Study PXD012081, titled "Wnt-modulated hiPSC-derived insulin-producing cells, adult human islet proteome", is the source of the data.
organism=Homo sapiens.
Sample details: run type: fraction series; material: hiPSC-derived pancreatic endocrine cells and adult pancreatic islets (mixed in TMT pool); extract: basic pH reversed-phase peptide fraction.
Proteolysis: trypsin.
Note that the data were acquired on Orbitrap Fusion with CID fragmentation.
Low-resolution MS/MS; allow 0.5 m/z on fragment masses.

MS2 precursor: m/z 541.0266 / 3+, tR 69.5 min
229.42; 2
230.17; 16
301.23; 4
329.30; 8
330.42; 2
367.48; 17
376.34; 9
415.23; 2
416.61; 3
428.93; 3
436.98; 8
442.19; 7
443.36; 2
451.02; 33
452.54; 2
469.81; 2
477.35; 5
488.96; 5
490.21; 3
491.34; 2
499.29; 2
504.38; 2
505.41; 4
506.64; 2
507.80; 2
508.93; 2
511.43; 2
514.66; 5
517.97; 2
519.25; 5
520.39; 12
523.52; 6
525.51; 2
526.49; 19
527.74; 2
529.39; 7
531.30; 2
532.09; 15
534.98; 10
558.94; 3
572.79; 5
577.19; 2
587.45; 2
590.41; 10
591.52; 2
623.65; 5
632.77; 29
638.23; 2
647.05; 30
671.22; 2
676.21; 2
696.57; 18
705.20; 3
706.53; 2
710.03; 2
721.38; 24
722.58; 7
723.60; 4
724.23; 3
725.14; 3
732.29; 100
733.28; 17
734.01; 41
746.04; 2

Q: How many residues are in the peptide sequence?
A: A total of 8 residues.

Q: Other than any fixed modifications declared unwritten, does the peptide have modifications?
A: Modified: yes (a TMT 6/10/11-plex tag on the N-terminus, a TMT 6/10/11-plex tag on K4 and a TMT 6/10/11-plex tag on K8).

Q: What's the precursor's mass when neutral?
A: Applying (m/z − 1.00728) × 3 yields 1620.058 Da.

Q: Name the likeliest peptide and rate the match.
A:
* (tmt)-VITK(tmt)PFTK(tmt) [near certain, 98%]

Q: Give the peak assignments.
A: 376.34: y1 | 477.35: y2 | 721.38: y4 | 590.41: y6 2+ | 647.05: y7 2+ | 329.30: b1 | 451.02: b4 2+ | 301.23: a1

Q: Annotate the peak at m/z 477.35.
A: mz=477.35; ion=y2; description=the last 2 residues (TK), charge 1+

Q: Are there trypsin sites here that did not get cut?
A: Zero.

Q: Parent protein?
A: Sodium-dependent phosphate transport protein 2B (SLC34A2, O95436), residues 266 to 273.